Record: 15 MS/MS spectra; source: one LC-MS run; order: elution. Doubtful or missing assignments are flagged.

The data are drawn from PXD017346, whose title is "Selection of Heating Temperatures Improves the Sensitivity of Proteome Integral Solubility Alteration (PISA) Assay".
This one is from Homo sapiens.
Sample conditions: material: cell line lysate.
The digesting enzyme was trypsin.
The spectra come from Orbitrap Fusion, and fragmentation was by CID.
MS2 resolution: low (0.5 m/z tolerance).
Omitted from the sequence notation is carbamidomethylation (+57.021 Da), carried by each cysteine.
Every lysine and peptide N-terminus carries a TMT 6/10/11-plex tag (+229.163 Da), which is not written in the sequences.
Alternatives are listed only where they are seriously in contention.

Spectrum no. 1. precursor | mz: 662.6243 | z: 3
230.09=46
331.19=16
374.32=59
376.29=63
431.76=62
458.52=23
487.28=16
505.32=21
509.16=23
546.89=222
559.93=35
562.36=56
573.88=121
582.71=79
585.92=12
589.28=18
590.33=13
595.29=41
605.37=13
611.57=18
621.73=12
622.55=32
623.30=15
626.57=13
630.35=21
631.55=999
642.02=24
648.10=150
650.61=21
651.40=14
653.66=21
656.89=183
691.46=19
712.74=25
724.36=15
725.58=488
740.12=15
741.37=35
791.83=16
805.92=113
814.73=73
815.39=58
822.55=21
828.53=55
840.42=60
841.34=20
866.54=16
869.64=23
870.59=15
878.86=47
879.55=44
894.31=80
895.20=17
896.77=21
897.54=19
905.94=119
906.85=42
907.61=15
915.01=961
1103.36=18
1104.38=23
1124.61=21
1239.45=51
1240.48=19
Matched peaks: no assignments
Shortlist: none found
Measured neutral mass: 1984.851 Da

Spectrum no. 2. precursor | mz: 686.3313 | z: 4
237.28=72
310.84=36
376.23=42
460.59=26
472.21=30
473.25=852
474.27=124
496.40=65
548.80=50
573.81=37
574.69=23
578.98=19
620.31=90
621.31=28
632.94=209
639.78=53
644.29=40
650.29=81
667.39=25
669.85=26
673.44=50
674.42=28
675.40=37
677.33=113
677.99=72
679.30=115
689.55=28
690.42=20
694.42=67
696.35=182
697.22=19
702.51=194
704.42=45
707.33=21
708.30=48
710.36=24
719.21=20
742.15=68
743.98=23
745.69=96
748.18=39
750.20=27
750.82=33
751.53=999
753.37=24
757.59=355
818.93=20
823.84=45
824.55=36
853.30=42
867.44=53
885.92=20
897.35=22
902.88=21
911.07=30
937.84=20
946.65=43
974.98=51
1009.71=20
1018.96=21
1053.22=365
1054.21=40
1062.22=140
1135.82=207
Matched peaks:
  376.23 y1
  473.25 y2
  620.31 y3
  707.33 y4
  694.42 y10(2+)
  743.98 y11(2+)
  823.84 y12(2+)
  867.44 y13(2+)
  902.88 y14(2+)
  946.65 y15(2+)
  704.42 b5
  911.07 b15(2+)
  974.98 b16(2+)
  1062.22 b18(2+)
  1135.82 b19(2+)
  1053.22 b18-H2O(2+)
  474.27 y2 13C
  621.31 y3 13C
Shortlist:
  AAANFFSASCVPCADQSSFPK with a sodium ion in place of a proton (+21.982 Da); the site is not settled [0.90]
Measured neutral mass: 2741.296 Da

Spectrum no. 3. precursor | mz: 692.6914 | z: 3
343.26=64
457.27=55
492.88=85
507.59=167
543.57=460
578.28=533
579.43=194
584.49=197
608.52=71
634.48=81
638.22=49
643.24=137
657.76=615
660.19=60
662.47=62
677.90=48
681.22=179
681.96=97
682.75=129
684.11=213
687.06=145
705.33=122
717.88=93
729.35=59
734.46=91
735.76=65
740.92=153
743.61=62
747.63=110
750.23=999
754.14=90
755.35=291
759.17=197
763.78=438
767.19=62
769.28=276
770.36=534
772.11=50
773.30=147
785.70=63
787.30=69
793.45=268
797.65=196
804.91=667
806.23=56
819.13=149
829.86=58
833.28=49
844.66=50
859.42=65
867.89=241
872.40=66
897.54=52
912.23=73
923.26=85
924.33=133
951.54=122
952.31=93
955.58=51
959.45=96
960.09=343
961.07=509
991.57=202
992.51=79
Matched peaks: no assignments
Shortlist: unidentified
Measured neutral mass: 2075.052 Da

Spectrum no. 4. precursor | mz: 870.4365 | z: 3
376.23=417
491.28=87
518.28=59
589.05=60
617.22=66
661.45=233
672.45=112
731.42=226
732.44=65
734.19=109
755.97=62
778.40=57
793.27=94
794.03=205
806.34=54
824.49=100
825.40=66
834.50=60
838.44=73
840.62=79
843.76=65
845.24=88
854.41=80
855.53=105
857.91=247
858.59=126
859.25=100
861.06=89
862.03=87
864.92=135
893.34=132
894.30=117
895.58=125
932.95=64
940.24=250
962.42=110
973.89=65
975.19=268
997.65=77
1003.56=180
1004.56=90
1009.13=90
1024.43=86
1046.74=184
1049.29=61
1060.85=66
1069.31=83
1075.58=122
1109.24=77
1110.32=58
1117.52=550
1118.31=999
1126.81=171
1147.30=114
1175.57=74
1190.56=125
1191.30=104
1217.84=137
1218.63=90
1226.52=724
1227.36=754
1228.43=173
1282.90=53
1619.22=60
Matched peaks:
  376.23 y1
  491.28 y2
  661.45 y4
  824.49 y5
  895.58 y6
  1024.43 y7
  1175.57 y8
  940.24 y14(2+)
  1046.74 y16(2+)
  1147.30 y19(2+)
  518.28 b4
  617.22 b5
  731.42 b6
  793.27 b13(2+)
  857.91 b14(2+)
  893.34 b15(2+)
  975.19 b16(2+)
  1003.56 b17(2+)
  1117.52 b19(2+)
  1190.56 b10-H2O
  732.44 b6 13C
  825.40 y5 13C
Shortlist:
  SGSGVNPYCGLIEEAYGLDK + a sodium ion in place of a proton (+21.982 Da) (site open) [0.90]
Measured neutral mass: 2608.288 Da

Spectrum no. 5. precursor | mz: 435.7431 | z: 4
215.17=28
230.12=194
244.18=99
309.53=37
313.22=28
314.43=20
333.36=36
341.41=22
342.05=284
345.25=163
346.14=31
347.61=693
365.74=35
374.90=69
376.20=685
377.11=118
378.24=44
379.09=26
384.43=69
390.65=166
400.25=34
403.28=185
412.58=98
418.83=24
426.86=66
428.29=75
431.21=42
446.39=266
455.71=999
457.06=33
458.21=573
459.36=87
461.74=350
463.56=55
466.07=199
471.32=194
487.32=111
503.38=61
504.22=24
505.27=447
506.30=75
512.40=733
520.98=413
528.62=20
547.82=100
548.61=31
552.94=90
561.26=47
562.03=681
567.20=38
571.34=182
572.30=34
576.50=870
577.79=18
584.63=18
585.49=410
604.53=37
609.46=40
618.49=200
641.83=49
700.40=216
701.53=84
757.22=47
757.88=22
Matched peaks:
  376.20 y1
  505.27 y2
  471.32 y6(2+)
  520.98 y7(2+)
  585.49 y8(2+)
  641.83 y9(2+)
  345.25 b1
  458.21 b2
  571.34 b3
  700.40 b4
  400.25 b5(2+)
  512.40 b7(2+)
  562.03 b8(2+)
  487.32 y2-H2O
  552.94 b8-H2O(2+)
  618.49 b9(2+) or y3
  377.11 y1 13C
  459.36 b2 13C
  506.30 y2 13C
  572.30 b3 13C
  701.53 b4 13C
Shortlist:
  DLLEVADVLEK with a calcium ion in place of two protons (+37.947 Da) (unlocalised) [0.90]
Measured neutral mass: 1738.943 Da

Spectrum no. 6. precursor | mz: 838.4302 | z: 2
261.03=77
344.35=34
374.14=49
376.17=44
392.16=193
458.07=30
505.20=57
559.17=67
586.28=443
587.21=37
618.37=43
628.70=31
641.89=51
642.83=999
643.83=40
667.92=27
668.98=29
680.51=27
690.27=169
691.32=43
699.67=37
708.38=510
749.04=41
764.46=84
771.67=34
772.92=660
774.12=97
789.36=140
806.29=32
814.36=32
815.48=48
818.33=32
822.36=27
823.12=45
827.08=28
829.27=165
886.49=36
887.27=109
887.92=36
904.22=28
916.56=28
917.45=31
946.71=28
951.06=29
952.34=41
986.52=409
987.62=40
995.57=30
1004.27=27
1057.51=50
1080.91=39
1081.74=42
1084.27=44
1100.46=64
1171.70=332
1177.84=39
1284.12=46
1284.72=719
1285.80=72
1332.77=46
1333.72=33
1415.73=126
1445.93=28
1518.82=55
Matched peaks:
  261.03 y2
  392.16 y3
  505.20 y4
  690.27 y6
  789.36 y7
  1332.77 y12
  344.35 b1
  458.07 b2
  887.27 b6
  986.52 b7
  1100.46 b8
  1171.70 b9
  1284.72 b10
  1415.73 b11
  374.14 y3-H2O
  829.27 prec-H2O(2+)
  691.32 y6 13C
  987.62 b7 13C
  1285.80 b10 13C
  1333.72 y12 13C
Shortlist:
  NNSNDIVNAIMEL [0.99]
PTMs: only the fixed ones; Formula: C67[13C]4H119N18[15N]O25S; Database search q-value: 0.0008; Measured neutral mass: 1674.846 Da; Cleavage: one end was not made by the enzyme

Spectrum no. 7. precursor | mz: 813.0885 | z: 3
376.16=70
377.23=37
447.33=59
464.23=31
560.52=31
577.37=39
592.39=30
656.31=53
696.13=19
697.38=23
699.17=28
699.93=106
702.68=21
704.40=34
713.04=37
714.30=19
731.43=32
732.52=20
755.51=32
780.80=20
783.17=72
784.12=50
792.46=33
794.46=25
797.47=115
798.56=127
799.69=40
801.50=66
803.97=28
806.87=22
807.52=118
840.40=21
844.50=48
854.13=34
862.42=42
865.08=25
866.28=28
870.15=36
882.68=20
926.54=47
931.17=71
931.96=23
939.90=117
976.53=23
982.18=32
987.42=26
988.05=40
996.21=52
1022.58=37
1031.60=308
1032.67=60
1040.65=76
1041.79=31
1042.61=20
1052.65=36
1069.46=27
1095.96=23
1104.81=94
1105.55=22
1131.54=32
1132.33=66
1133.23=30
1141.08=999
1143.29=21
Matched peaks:
  376.16 y1
  447.33 y2
  560.52 y3
  731.43 y5
  844.50 y6
  1052.65 y8
  592.39 y9(2+)
  807.52 y13(2+)
  464.23 b2
  577.37 b3
  797.47 b12(2+)
  939.90 b15(2+)
  798.56 y13-H2O(2+)
Shortlist:
  FSLSCSETLMGELGNIAK and a sodium ion in place of a proton (+21.982 Da), position not fixed by the fragments [0.90]
Measured neutral mass: 2436.244 Da

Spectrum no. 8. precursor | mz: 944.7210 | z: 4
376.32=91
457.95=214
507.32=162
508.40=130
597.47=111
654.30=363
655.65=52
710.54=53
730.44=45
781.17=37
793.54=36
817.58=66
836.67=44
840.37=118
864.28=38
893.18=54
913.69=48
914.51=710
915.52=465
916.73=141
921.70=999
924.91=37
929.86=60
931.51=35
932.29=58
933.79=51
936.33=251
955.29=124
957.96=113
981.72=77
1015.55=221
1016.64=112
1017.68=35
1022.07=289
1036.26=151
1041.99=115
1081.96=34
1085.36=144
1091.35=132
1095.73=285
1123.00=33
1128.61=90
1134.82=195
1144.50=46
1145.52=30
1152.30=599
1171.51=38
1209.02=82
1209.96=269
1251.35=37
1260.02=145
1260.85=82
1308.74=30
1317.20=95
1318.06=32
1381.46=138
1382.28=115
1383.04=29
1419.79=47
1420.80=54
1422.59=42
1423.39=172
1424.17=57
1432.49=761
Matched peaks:
  376.32 y1
  507.32 y2
  654.30 y3
  817.58 y4
  914.51 y5
  457.95 y5(2+)
  1015.55 y6
  1144.50 y7
  793.54 b5
  864.28 b6
  597.47 b9(2+)
  1419.79 b11
  893.18 b14(2+)
  957.96 b15(2+)
  1209.02 b19(2+)
  1260.02 b20(2+)
  1381.46 b22(2+)
  915.52 y5 13C
  1016.64 y6 13C
  1145.52 y7 13C
Shortlist:
  ASFEEASNQLIN[Deamidated]HIEQFLDTNETPYFMK [0.55]
  ASFEEASN[Deamidated]QLINHIEQFLDTNETPYFMK [0.25]
  ASFEEASNQ[Deamidated]LINHIEQFLDTNETPYFMK [0.05]
Measured neutral mass: 3774.855 Da

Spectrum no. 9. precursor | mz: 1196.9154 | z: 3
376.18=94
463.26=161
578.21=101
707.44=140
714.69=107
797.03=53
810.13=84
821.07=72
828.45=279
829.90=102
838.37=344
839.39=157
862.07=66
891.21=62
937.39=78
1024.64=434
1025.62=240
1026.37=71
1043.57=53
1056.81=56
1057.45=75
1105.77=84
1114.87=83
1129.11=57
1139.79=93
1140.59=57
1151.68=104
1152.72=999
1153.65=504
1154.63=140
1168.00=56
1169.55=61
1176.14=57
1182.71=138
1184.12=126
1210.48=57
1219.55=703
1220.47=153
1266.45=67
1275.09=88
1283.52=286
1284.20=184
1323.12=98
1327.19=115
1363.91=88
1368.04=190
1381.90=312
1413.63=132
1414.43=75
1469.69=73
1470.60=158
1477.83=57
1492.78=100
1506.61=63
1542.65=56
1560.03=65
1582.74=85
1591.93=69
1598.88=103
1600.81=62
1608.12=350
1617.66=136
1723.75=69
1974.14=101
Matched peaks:
  376.18 y1
  463.26 y2
  578.21 y3
  707.44 y4
  838.37 y5
  937.39 y6
  1139.79 y8
  1469.69 y11
  1057.45 y16(2+)
  1219.55 y19(2+)
  714.69 b4
  828.45 b5
  1152.72 b8
  1591.93 b12
  862.07 b13(2+)
  1506.61 b24(2+)
  1024.64 y7 or b7
  1283.52 y20(2+) or b20(2+)
  839.39 y5 13C
  1153.65 b8 13C
Shortlist:
  ELLENPVQPINDMSYFGCLDSVMEN[Deamidated]SK [0.98]
PTMs: deamidation on N25; Formula: C150[13C]8H248N34[15N]2O52S3; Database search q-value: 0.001; Measured neutral mass: 3587.724 Da

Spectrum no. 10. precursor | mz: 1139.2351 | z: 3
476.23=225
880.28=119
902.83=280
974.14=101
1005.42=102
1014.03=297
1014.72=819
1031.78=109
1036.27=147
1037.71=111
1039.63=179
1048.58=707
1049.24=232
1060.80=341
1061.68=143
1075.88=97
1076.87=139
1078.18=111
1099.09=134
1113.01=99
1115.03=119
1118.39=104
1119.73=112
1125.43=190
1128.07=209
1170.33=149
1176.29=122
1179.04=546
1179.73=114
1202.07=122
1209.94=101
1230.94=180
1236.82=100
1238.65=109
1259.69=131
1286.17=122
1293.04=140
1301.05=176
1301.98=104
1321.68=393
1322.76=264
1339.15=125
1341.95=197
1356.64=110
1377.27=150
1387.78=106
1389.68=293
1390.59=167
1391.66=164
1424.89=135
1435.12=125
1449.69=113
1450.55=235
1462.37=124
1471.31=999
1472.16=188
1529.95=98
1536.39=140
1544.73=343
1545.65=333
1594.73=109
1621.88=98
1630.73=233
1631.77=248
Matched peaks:
  880.28 y8
  1321.68 y13
  1014.03 y19(2+)
  1179.04 y22(2+)
  1301.05 y24(2+)
  1544.73 y28(2+)
  476.23 b2
  1060.80 b7
  1389.68 b10
  1630.73 b12
  1076.87 b17(2+)
  1125.43 b18(2+)
  1259.69 b21-H2O(2+)
  1061.68 b7 13C
  1322.76 y13 13C
  1390.59 b10 13C
  1631.77 b12 13C
Shortlist:
  VFPNEEDLTDLQVTIEGPEGTPYAGGLFR with a sodium ion in place of a proton (+21.982 Da) (unlocalised) [0.40]
Measured neutral mass: 3414.683 Da

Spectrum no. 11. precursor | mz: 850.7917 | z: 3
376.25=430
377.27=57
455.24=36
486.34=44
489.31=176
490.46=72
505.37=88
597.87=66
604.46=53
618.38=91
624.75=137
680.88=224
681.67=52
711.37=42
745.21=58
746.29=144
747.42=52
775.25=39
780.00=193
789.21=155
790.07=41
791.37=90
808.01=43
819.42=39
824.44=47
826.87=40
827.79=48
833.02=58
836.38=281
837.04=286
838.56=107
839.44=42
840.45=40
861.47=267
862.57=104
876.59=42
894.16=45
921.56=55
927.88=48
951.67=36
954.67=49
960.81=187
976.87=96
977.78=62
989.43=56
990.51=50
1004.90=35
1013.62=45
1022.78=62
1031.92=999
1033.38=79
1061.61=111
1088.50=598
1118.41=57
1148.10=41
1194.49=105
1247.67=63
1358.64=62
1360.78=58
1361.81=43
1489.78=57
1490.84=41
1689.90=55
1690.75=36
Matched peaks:
  376.25 y1
  489.31 y2
  618.38 y3
  746.29 y4
  861.47 y5
  1061.61 y7
  876.59 b5
  989.43 b6
  1247.67 b8
  624.75 b8(2+)
  1360.78 b9
  680.88 b9(2+)
  1489.78 b10
  789.21 b11(2+)
  1689.90 b12
  1031.92 b15(2+)
  1088.50 b16(2+)
  780.00 b11-H2O(2+)
  836.38 b12-H2O(2+)
  377.27 y1 13C
  490.46 y2 13C
  747.42 y4 13C
  862.57 y5 13C
  1361.81 b9 13C
  1490.84 b10 13C
  1690.75 b12 13C
Shortlist:
  W[Dioxidation]IDISLEEIESIDQEIK [0.85]
PTMs: dioxidation on W1; Formula: C108[13C]8H186N22[15N]2O39; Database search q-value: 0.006; Measured neutral mass: 2549.353 Da

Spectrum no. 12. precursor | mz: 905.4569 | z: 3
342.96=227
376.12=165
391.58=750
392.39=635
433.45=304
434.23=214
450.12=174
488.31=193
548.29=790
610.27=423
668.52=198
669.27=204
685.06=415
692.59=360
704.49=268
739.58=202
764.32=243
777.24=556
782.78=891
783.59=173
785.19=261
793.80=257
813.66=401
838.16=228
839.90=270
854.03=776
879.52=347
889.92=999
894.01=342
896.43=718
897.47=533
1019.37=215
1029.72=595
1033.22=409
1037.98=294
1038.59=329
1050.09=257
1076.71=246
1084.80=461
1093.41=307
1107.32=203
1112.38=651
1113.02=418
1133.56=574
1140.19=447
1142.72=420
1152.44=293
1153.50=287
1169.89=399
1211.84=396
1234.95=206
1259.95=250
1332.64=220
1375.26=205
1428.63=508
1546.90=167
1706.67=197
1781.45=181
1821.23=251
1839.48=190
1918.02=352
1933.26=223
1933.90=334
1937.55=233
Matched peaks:
  376.12 y1
  433.45 y2
  548.29 y3
  685.06 y4
  896.43 y6
  839.90 y12(2+)
  1076.71 y16(2+)
  777.24 b5
  1152.44 b8
  1428.63 b10
  1169.89 b18(2+)
  764.32 y5-H2O
  1019.37 b7-H2O or y15(2+)
Shortlist:
  VFSDVMEDLYNYINPHN[Deamidated]GK [0.90]
PTMs: deamidation on N17; Formula: C117[13C]8H186N26[15N]2O37S; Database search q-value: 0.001; Measured neutral mass: 2713.349 Da

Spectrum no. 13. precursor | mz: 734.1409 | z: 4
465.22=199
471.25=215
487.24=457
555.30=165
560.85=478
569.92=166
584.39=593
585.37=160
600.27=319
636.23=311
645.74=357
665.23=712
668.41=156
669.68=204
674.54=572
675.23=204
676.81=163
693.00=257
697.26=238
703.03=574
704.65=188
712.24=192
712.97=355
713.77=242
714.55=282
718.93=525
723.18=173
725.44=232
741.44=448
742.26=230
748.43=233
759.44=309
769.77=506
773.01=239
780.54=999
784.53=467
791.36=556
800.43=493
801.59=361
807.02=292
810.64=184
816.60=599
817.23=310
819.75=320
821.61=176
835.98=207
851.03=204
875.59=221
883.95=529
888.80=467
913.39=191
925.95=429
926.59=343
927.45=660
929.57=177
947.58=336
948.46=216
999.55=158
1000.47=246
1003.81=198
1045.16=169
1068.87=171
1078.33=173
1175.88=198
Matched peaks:
  487.24 y4
  600.27 y5
  800.43 y7
  913.39 y8
  1000.47 y9
  819.75 y14(2+)
  947.58 y16(2+)
  1003.81 y17(2+)
  1175.88 y20(2+)
  471.25 b2
  584.39 b3
  780.54 b5
  927.45 b6
  585.37 b3 13C
Shortlist:
  LQLPVFLQQMQNPESLSILTNPR, carrying a calcium ion in place of two protons (+37.947 Da) at an undetermined site [0.90]
Measured neutral mass: 2932.534 Da

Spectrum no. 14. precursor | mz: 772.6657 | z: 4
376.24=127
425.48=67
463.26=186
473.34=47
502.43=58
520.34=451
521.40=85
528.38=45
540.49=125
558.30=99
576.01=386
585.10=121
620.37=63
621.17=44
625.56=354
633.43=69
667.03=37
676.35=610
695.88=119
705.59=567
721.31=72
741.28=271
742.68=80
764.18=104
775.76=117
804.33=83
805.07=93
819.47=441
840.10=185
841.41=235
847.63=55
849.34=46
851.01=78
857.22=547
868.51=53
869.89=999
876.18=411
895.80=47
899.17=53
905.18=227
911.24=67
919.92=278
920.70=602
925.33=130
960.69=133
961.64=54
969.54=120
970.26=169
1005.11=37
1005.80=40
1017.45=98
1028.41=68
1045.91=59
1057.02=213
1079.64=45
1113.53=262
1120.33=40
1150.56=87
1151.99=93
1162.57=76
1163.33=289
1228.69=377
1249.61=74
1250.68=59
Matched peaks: no assignments
Shortlist: not identified
Measured neutral mass: 3086.634 Da

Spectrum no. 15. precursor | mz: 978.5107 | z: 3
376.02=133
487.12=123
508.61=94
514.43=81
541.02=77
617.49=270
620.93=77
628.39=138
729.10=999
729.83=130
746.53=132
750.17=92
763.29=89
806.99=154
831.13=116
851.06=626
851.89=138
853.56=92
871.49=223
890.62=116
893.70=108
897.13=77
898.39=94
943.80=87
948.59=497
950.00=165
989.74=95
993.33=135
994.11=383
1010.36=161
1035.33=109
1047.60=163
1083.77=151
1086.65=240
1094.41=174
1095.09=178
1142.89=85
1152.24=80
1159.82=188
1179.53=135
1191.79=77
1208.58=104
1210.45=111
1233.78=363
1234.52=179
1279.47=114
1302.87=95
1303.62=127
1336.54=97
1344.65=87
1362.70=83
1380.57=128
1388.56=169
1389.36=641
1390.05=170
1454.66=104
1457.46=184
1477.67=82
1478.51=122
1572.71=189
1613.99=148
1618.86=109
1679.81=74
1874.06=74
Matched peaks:
  617.49 y3
  746.53 y4
  729.10 y10(2+)
  851.06 y12(2+)
  1303.62 y21(2+)
  514.43 b3
  948.59 b7
  1047.60 b8
  1233.78 b10
  1362.70 b11
  1477.67 b12
Shortlist:
  VGQTAFDVADEDILGYLEELQK plus a sodium ion in place of a proton (+21.982 Da), site not determined [0.90]
Measured neutral mass: 2932.510 Da